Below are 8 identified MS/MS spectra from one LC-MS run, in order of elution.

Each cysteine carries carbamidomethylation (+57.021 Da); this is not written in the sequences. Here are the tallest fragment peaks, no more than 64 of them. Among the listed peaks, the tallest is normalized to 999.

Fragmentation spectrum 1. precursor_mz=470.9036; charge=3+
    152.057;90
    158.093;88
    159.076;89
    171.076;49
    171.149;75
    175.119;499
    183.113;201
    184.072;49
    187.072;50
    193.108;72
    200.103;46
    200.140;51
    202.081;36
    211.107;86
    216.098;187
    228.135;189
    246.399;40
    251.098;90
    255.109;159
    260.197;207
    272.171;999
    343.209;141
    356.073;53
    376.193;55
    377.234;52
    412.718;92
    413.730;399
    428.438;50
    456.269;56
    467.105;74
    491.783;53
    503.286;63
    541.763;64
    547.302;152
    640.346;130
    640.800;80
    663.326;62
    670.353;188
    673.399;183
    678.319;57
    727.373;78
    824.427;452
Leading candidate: LNTGSNPSHNELK 99%
Modifications: none
Calculated monoisotopic mass: 1409.6899 Da
Precursor neutral mass: 1409.689 Da
Peaks accounted for: [(824.427, "y7"), (260.197, "y2"), (228.135, "b2"), (640.346, "y5"), (412.718, "y7²⁺"), (211.107, "b2-NH3"), (640.800, "y12-NH3²⁺"), (727.373, "y6"), (541.763, "y10²⁺"), (503.286, "y4"), (678.319, "int PSHNEL"), (200.140, "a2")]

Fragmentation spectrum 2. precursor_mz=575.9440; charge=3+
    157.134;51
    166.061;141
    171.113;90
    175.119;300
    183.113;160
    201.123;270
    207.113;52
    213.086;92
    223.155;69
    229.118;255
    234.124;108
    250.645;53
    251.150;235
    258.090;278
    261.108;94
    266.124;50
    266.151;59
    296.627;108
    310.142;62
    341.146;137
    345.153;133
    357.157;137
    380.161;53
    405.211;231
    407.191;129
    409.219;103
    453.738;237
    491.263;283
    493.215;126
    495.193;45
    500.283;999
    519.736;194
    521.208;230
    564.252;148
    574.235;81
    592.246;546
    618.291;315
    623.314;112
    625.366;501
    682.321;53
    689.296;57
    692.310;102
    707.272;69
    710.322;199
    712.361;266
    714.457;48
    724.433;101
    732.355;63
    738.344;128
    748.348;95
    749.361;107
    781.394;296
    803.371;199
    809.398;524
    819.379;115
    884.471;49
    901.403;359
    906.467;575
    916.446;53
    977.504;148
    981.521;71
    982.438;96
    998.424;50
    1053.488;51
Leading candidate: IDPDNGHAPPPDPIDR 90%
Modifications: none
Calculated monoisotopic mass: 1724.8118 Da
Precursor neutral mass: 1724.810 Da
Peaks accounted for: [(500.283, "y4"), (906.467, "y8"), (592.246, "int PDNGHA"), (175.119, "y1"), (201.123, "a2"), (712.361, "y6"), (229.118, "b2"), (453.738, "y8²⁺"), (405.211, "y7²⁺"), (521.208, "int PDNGH"), (977.504, "y9"), (407.191, "int PPPD"), (749.361, "y14²⁺"), (310.142, "int PPD"), (266.151, "int APP"), (250.645, "y4²⁺"), (266.124, "int GHA")]
Probably mixed in: AVPCVPPGQVK/2 at m/z 576.32, with b2 171.113, y6 625.366, y7 724.433, y8 884.471, y9 981.521

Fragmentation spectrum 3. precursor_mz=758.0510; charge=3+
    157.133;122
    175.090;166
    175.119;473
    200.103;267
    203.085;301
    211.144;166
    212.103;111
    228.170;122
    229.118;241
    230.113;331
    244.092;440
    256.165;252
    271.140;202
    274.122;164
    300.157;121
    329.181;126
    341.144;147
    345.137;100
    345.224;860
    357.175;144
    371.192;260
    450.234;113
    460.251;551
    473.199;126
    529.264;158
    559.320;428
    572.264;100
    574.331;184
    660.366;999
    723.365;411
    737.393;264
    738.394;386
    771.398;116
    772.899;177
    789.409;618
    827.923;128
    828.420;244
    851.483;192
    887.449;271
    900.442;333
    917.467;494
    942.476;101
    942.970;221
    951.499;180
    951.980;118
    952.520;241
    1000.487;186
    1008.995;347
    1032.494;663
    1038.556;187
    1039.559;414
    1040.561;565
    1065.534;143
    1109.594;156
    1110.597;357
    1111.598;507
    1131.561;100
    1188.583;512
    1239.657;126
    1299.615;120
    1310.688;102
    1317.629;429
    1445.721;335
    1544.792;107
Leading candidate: AALDQTQVKEGVDQETVDAVR 99%
Modifications: none
Calculated monoisotopic mass: 2271.1343 Da
Precursor neutral mass: 2271.131 Da
Peaks accounted for: [(660.366, "y6"), (345.224, "y3"), (1032.494, "y9"), (789.409, "y7"), (460.251, "y4"), (1188.583, "y11"), (917.467, "y8"), (175.119, "y1"), (244.092, "int DQ"), (1317.629, "y12"), (559.320, "y5"), (723.365, "y13²⁺"), (1008.995, "y18²⁺"), (1445.721, "y13"), (900.442, "y8-NH3"), (230.113, "int QT"), (887.449, "y16²⁺"), (371.192, "b4"), (256.165, "b3"), (828.420, "y15-NH3²⁺"), (229.118, "int LD"), (942.970, "y17-NH3²⁺"), (1000.487, "y18-NH3²⁺"), (772.899, "y14²⁺"), (357.175, "int LDQ"), (1065.534, "y19²⁺"), (827.923, "y15-H2O²⁺"), (329.181, "int TQV"), (473.199, "int DQTQ"), (228.170, "a3"), (300.157, "int ALD"), (1299.615, "y12-H2O"), (771.398, "y7-H2O"), (450.234, "y8-H2O²⁺"), (212.103, "int QT-H2O"), (1544.792, "y14"), (942.476, "y17-H2O²⁺"), (345.137, "int DQT"), (1131.561, "y10")]

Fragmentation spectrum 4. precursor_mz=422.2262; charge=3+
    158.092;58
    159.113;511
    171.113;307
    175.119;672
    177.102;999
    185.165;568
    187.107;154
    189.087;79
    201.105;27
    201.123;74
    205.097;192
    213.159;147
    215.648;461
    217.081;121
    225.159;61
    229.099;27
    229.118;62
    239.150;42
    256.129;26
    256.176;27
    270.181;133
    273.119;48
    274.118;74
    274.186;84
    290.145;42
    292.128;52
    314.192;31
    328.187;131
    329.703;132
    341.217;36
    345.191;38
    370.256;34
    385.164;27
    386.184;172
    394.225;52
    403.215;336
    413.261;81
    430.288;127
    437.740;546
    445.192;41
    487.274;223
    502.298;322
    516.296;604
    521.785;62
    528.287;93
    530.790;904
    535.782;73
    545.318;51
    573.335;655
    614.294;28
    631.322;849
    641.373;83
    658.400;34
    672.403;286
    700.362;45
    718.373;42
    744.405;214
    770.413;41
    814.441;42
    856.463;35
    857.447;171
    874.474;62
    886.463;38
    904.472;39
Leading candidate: GFSVSELDVRR 99%
Modifications: none
Calculated monoisotopic mass: 1263.6571 Da
Precursor neutral mass: 1263.657 Da
Peaks accounted for: [(177.102, "a2"), (530.790, "y9²⁺"), (175.119, "y1"), (437.740, "y7²⁺"), (159.113, "int SV-CO"), (215.648, "y3²⁺"), (403.215, "y10³⁺"), (487.274, "y8²⁺"), (205.097, "b2"), (857.447, "y7-NH3"), (187.107, "int SV"), (329.703, "y5²⁺"), (328.187, "int LDV"), (430.288, "y3"), (217.081, "int SE"), (528.287, "y4-NH3"), (641.373, "y5-NH3"), (413.261, "y3-NH3"), (189.087, "int SE-CO"), (201.123, "int LD-CO"), (274.118, "b3-H2O"), (874.474, "y7"), (521.785, "y9-H2O²⁺"), (229.118, "int LD"), (158.092, "y1-NH3"), (292.128, "b3"), (394.225, "y6²⁺"), (545.318, "y4"), (770.413, "y6-NH3"), (445.192, "int SELD"), (856.463, "y7-H2O"), (658.400, "y5"), (314.192, "y2-NH3"), (256.176, "int VR")]
Probably mixed in: GLVAVLDR/2 at m/z 421.76, with b2 171.113, b3 270.181, y2 290.145, b4 341.217, y4 502.298, y5 573.335, y6 672.403

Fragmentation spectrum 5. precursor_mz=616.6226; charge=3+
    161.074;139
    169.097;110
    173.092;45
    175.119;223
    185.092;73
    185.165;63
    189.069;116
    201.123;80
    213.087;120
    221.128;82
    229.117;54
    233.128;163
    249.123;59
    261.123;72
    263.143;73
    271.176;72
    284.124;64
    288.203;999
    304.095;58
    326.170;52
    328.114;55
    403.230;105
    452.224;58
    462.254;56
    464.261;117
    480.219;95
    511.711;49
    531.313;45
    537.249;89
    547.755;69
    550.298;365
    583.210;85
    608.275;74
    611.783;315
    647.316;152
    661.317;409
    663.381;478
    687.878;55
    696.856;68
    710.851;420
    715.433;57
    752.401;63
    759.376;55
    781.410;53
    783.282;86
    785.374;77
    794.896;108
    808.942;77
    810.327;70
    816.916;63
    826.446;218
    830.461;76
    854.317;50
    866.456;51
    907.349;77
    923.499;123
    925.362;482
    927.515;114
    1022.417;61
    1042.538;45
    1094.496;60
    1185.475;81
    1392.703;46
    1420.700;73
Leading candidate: AAAEHGASDDPYLFDLR 99%
Modifications: none
Calculated monoisotopic mass: 1846.8486 Da
Precursor neutral mass: 1846.846 Da
Peaks accounted for: [(288.203, "y2"), (925.362, "b10"), (663.381, "y5"), (550.298, "y4"), (175.119, "y1"), (826.446, "y6"), (233.128, "int PY-CO"), (923.499, "y7"), (213.087, "int DP"), (403.230, "y3"), (480.219, "b5"), (1185.475, "b12"), (201.123, "int DL-CO"), (907.349, "b10-H2O"), (608.275, "b7"), (185.092, "int DP-CO"), (271.176, "y2-NH3"), (261.123, "int PY"), (1022.417, "b11"), (452.224, "a5"), (462.254, "y7²⁺"), (328.114, "int DDP"), (229.117, "int DL"), (511.711, "b11²⁺")]

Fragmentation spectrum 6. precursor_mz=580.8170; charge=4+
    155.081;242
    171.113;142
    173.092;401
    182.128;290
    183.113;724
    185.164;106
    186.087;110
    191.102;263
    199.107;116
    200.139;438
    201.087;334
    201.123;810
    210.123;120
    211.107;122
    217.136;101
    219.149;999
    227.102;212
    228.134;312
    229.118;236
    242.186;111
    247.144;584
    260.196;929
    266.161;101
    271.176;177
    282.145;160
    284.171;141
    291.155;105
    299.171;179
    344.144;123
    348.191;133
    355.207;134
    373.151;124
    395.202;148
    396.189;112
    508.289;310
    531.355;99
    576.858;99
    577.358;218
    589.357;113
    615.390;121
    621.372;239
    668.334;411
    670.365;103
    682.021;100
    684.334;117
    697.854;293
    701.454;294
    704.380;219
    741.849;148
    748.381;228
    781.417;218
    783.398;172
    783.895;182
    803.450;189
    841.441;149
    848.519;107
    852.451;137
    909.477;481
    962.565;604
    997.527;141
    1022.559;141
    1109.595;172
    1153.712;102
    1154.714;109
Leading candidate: QVAGGLLVQDKDVGHVDLTDLK 90%
Modifications: none
Calculated monoisotopic mass: 2319.2434 Da
Precursor neutral mass: 2319.239 Da
Peaks accounted for: [(260.196, "y2"), (200.139, "a2"), (228.134, "b2"), (508.289, "b6-H2O"), (621.372, "b7-H2O"), (704.380, "y6"), (803.450, "y7"), (783.895, "y14-NH3²⁺+i"), (299.171, "b3"), (271.176, "a3"), (783.398, "y14-NH3²⁺"), (282.145, "b3-NH3"), (841.441, "y15²⁺"), (395.202, "b5-H2O"), (997.527, "y9"), (211.107, "b2-NH3"), (210.123, "b2-H2O"), (589.357, "y5"), (396.189, "b5-NH3"), (242.186, "y2-H2O"), (186.087, "int AGG"), (670.365, "y12²⁺")]
Probably mixed in: FVTPGMSLGALSPEAHK/3 at m/z 581.30, with b2 247.144, y2 284.171, b3 348.191, y3 355.207, y6 668.334, y7 781.417, y8 852.451, y9 909.477, y10 1022.559, y11 1109.595

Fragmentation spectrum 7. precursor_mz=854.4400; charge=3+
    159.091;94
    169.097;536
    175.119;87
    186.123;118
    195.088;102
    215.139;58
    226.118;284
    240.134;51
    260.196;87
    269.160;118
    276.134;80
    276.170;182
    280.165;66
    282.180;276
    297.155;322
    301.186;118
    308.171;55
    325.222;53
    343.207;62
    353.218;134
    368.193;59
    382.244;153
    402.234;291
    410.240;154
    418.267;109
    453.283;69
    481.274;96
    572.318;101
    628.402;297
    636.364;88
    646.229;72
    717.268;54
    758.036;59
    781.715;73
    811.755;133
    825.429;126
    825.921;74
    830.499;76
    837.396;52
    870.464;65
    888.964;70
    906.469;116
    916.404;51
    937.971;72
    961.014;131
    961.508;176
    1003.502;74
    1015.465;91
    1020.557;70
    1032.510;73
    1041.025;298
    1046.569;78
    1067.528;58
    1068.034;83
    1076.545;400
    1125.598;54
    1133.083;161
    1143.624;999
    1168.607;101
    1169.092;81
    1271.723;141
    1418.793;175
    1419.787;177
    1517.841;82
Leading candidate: GAPALACGNTMVFKPSETTPLSALK 99%
Modifications: only the fixed ones
Calculated monoisotopic mass: 2560.3029 Da
Precursor neutral mass: 2560.298 Da
Peaks accounted for: [(1143.624, "y11"), (169.097, "int AP"), (1076.545, "y20²⁺"), (297.155, "b4"), (1041.025, "y19²⁺"), (628.402, "y6"), (226.118, "b3"), (282.180, "int PAL"), (276.170, "int FK"), (1419.787, "y13+i"), (961.508, "y18²⁺+i"), (1418.793, "y13"), (1133.083, "y21²⁺"), (410.240, "b5"), (382.244, "a5"), (1271.723, "y12"), (353.218, "int APAL"), (811.755, "y23³⁺"), (961.014, "y18²⁺"), (269.160, "a4"), (418.267, "y4"), (572.318, "y11²⁺"), (1168.607, "y22²⁺"), (481.274, "b6"), (636.364, "y12²⁺"), (260.196, "y2"), (1068.034, "y20-NH3²⁺"), (1517.841, "y14"), (1046.569, "y10"), (830.499, "y8"), (1032.510, "y19-NH3²⁺"), (453.283, "a6"), (1067.528, "y20-H2O²⁺"), (240.134, "int APA")]

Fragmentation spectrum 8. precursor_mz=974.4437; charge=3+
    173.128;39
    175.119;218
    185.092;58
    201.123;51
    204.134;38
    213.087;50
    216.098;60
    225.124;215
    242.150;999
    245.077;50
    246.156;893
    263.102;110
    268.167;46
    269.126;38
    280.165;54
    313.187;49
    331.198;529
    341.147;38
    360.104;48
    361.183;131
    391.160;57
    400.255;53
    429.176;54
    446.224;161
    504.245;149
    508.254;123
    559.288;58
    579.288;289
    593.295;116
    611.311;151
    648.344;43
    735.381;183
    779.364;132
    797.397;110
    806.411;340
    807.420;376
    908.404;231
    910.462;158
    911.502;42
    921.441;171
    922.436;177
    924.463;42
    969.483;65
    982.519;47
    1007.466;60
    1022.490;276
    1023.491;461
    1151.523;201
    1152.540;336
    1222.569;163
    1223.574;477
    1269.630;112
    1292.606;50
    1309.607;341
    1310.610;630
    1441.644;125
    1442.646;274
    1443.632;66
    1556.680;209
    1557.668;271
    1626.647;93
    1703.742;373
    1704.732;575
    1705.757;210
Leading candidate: SPAGANIWLATNVEDEDMVEDAFDPSK 90%
Modifications: none
Calculated monoisotopic mass: 2920.3073 Da
Precursor neutral mass: 2920.309 Da
Peaks accounted for: [(331.198, "y3"), (908.404, "y8"), (446.224, "y4"), (910.462, "b9"), (611.311, "b7"), (504.245, "y9²⁺"), (779.364, "y7"), (593.295, "y5"), (797.397, "b8"), (1626.647, "y14"), (1007.466, "y9"), (185.092, "b2"), (313.187, "y3-H2O")]

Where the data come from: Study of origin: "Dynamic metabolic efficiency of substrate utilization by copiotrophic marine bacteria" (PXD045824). Organisms in this study: Alteromonas macleodii and Ruegeria pomeroyi DSS-3. Enzyme: trypsin. The measurements were made on Orbitrap Fusion.